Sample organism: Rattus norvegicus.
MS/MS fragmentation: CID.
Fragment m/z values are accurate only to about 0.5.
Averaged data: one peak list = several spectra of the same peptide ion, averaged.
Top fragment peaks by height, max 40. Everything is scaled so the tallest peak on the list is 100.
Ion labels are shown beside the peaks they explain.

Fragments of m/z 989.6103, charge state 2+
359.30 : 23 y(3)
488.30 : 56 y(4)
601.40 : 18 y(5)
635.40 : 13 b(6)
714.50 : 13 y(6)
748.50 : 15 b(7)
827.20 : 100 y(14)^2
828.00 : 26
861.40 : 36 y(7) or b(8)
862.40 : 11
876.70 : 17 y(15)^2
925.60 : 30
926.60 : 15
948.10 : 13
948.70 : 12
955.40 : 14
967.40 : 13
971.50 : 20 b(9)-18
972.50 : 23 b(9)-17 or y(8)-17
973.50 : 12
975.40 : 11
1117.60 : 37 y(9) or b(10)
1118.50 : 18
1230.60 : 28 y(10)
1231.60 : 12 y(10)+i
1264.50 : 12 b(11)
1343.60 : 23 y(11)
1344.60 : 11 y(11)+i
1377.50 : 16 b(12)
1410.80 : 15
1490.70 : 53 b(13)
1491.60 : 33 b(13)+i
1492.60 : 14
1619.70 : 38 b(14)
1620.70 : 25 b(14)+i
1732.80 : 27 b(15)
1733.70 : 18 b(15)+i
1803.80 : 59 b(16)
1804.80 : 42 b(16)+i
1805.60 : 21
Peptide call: ILVPLVLLQQM[Oxidation]LLELAR
Probability: 99%
Modifications: oxidation on M11
Elemental formula: C92H164N22O23S
Order not shown by the fragments: P4-V6, L8-M11